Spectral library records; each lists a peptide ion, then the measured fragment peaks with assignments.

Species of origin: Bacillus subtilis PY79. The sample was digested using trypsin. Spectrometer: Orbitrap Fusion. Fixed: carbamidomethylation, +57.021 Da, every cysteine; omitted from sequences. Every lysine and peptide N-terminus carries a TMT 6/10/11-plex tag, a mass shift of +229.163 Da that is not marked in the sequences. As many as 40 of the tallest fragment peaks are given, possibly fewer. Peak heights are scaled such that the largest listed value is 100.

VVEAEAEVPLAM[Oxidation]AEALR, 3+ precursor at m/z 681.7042
102.06	10	imm. E
136.08	6	?
175.12	9	y1
179.08	5	?
183.15	15	PL-CO internal
201.09	10	EA internal
207.08	4	?
211.14	8	PL internal
230.17	11	whole tag
259.27	19	?
264.10	13	?
282.18	5	PLA internal
301.24	5	a1
329.24	13	b1
349.19	4	?
359.24	6	y3
376.28	8	?
428.31	12	b2
557.35	30	b3
559.32	9	y5
628.39	35	b4
642.36	9	y6-CH4SO
706.36	5	y6
713.40	26	y7-CH4SO
729.44	10	a5
741.39	4	?
757.43	77	b5
759.40	52	?
777.39	13	y7
800.47	6	a6
826.48	13	y8-CH4SO
828.47	56	b6
874.43	9	?
890.48	7	y8
906.51	4	?
923.53	100	y9-CH4SO
929.52	12	a7
957.51	67	b7
987.52	47	y9
1056.58	7	b8
Assignment confidence: 0.99

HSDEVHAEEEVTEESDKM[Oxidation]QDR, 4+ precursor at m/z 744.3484
110.07	47	imm. H
175.12	17	y1
209.10	5	HA internal
230.17	27	whole tag
259.27	100	?
345.20	4	?
367.23	5	b1
376.28	6	?
387.20	4	?
473.33	7	?
569.29	29	b3
610.23	5	?
670.34	9	a4
698.33	56	b4
723.42	14	?
723.72	5	?
736.41	9	?
769.41	15	a5
797.40	44	b5
814.38	6	?
858.50	16	y5-CH4SO
906.47	8	a6
929.40	7	?
934.47	20	b6
1005.50	4	b7
1060.56	6	y7-CH4SO
1134.54	8	b8
1189.61	5	y8-CH4SO
1263.57	8	?
1287.71	6	?
1313.68	4	?
1392.63	7	b10
1419.71	8	y10-CH4SO
1518.77	6	y11-CH4SO
1647.80	7	y12-CH4SO
1776.85	7	y13-CH4SO
1887.88	5	?
1905.89	12	y14-CH4SO
1976.93	18	y15-CH4SO
2010.02	12	?
Assignment confidence: 0.99

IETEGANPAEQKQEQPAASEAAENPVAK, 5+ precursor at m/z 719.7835
120.08	11	?
136.08	7	?
141.10	9	PA-CO internal
169.10	14	PA internal
169.13	11	?
230.17	47	whole tag
240.13	9	PAA internal
259.27	100	?
343.25	9	b1
376.28	40	y1
447.31	77	y2
472.30	15	b2
546.38	23	y3
573.35	11	b3
643.44	74	y4
702.39	22	b4
723.43	10	?
743.43	14	EQKQ internal
757.48	9	y5
759.41	45	b5
802.45	11	a6
830.45	43	b6
872.48	9	?
899.47	7	?
911.51	8	PAEQKQ internal
916.50	11	a7
944.49	69	b7
1000.53	12	?
1040.56	14	?
1095.56	11	b9-NH3
1168.62	22	?
1280.66	7	?
1281.65	10	?
1374.72	8	y22-NH3++
1726.94	13	b12
1854.98	9	?
1984.04	22	b14
2084.10	11	a15
2094.07	11	b15-H2O
2112.10	32	b15
Assignment confidence: 0.99

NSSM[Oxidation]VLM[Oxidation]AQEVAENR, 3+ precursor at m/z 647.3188
110.07	7	?
136.08	15	?
171.08	8	?
175.12	12	y1
182.05	17	?
230.17	37	whole tag
248.18	11	?
259.27	100	?
263.07	15	?
270.15	13	?
289.16	9	y2
376.28	36	?
397.14	9	?
489.24	9	y4
500.27	10	b3-H2O
505.32	22	?
518.28	9	b3
544.37	7	?
588.31	10	y5
588.36	21	?
601.32	10	b4-CH4SO
652.36	10	?
665.32	33	b4
700.39	9	b5-CH4SO
717.36	14	y6
736.39	8	a5
751.42	29	?
764.38	36	b5
773.39	9	?
788.44	10	?
815.42	9	?
845.41	11	y7
877.47	9	b6
880.46	7	?
888.51	10	?
916.45	22	y8
967.50	16	?
999.49	18	y9-CH4SO
1001.56	13	?
1781.89	12	?
Assignment confidence: 0.99